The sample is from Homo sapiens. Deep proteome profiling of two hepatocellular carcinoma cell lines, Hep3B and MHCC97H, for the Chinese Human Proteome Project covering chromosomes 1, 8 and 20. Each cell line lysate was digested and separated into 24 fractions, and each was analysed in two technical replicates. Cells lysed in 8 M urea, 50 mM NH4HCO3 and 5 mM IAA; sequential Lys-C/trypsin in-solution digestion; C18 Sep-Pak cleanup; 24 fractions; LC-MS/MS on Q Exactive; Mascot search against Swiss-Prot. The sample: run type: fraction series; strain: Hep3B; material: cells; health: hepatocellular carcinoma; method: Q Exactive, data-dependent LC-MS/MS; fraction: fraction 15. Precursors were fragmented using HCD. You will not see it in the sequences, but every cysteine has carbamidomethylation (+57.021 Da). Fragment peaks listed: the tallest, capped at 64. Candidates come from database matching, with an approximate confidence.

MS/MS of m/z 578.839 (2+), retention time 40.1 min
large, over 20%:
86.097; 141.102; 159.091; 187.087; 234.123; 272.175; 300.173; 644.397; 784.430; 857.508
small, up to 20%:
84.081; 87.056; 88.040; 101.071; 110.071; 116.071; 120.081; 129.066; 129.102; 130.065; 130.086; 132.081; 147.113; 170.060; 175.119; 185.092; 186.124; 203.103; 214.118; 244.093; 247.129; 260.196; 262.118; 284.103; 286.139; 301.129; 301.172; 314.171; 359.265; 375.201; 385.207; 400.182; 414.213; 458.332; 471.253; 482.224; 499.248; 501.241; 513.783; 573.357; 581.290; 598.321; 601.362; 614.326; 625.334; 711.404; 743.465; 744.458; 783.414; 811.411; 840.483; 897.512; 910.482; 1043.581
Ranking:
#1 LWNVADVVIK (confidence 99%)
PTMs: none; Calculated monoisotopic mass: 1155.6652 Da; Backbone bonds with an ion: 9 of 9; Protein match: Dolichyl-diphosphooligosaccharide--protein glycosyltransferase subunit 2 (RPN2, P04844); Protein positions: 495-504; Protein's organism: Homo sapiens; Precursor neutral mass: 1155.663 Da; Stretches of unproven order: none
Marked peaks:
ion	m/z
imm K-NH3	84.081
imm L/I	86.097
imm N	87.056
imm D	88.040
y1-H2O	129.102
y1-NH3	130.086
y1	147.113
imm W	159.091
NV-CO internal	186.124
NV internal	214.118
y2	260.196
a2	272.175
VAD internal	286.139
b2	300.173
WN internal	301.129
DVV internal	314.171
y3	359.265
VADV internal	385.207
NVAD internal	400.182
b3	414.213
y4	458.332
y9-NH3 2+	513.783
y5	573.357
y6	644.397
y7	743.465
y8-NH3	840.483
y8	857.508
y9	1043.581